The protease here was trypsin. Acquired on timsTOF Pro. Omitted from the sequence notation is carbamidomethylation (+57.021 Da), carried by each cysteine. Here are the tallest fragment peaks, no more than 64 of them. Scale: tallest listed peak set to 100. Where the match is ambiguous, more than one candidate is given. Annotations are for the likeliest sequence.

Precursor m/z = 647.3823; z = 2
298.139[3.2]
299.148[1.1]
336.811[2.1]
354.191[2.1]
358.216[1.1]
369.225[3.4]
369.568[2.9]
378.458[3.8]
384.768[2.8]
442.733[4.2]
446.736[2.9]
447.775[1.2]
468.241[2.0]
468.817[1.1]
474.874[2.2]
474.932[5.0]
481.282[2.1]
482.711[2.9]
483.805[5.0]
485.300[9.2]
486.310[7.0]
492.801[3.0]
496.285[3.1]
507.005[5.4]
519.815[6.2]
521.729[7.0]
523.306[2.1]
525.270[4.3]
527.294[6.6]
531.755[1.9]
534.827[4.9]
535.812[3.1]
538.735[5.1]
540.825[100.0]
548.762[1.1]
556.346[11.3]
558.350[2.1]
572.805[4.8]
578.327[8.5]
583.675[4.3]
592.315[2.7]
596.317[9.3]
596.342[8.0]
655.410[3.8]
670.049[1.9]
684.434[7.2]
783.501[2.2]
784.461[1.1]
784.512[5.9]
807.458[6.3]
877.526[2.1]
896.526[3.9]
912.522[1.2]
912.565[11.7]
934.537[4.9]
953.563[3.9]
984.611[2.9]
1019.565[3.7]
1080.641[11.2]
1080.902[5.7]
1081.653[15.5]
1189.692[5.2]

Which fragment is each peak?
y_4 485.300; y_5 +A 556.346; y_6 +K 684.434; y_7 +V 783.501; y_8 +E 912.565; y_10 +PA 1080.641; y_10²⁺ 540.825; y_8-H2O²⁺ 447.775; b_6-H2O 592.315; internal PAE 298.139; internal PAEVKA 596.342

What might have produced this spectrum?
{"NVPAEVKAPLQK": "almost certain, 99%"}

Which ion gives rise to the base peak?
m/z 540.825, ion y_10²⁺, the last 10 residues (PAEVKAPLQK), charge 2+.

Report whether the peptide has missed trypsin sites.
It contains 1, located after K7.

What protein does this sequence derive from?
Apoptosis-associated speck-like protein containing a CARD (JEQ12_012549, A0A6P3EGG6), residues 96 to 107.